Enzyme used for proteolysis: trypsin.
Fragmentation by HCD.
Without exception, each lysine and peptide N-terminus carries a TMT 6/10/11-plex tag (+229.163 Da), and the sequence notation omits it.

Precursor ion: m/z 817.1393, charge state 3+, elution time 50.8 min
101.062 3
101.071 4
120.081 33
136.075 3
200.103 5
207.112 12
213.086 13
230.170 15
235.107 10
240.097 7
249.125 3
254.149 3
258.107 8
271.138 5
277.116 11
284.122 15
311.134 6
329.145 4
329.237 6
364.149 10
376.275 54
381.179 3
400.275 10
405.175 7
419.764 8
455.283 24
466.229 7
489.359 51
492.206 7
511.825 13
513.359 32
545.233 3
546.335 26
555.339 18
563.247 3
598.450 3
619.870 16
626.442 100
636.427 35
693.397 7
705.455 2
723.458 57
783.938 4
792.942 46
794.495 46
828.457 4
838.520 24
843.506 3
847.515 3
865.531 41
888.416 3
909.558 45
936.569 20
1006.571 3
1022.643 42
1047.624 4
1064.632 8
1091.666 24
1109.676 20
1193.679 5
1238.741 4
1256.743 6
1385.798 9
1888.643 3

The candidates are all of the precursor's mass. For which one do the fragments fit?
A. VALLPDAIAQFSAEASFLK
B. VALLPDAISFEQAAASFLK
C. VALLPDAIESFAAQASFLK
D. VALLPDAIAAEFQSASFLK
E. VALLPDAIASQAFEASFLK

B: VALLPDAISFEQAAASFLK. In terms of matched b and y ions, the counts are 12 for A, 18 for B, 15 for C, 12 for D and 12 for E.

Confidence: very likely, 90%
Ion assignments:
101.071,immonium Q
120.081,immonium F
200.103,internal-QA
207.112,internal-SF-CO
213.086,internal-PD
230.170,whole tag
235.107,internal-SF
240.097,internal-EQ-H2O
249.125,internal-FE-CO
258.107,internal-EQ
271.138,internal-QAA
277.116,internal-FE
284.122,internal-PDA
311.134,internal-EQA-H2O
329.145,internal-EQA
329.237,b1+
364.149,internal-SFE
376.275,y1+
400.275,b2+
405.175,internal-FEQ
489.359,y2+
492.206,internal-SFEQ
513.359,b3+
598.450,a4+
626.442,b4+
636.427,y3+
705.455,y4-H2O+
723.458,y4+
794.495,y5+
838.520,b6+
847.515,y6-H2O+
865.531,y6+
909.558,b7+
936.569,y7+
1022.643,b8+
1064.632,y8+
1091.666,b9-H2O+
1109.676,b9+
1193.679,y9+
1238.741,b10-H2O+
1256.743,b10+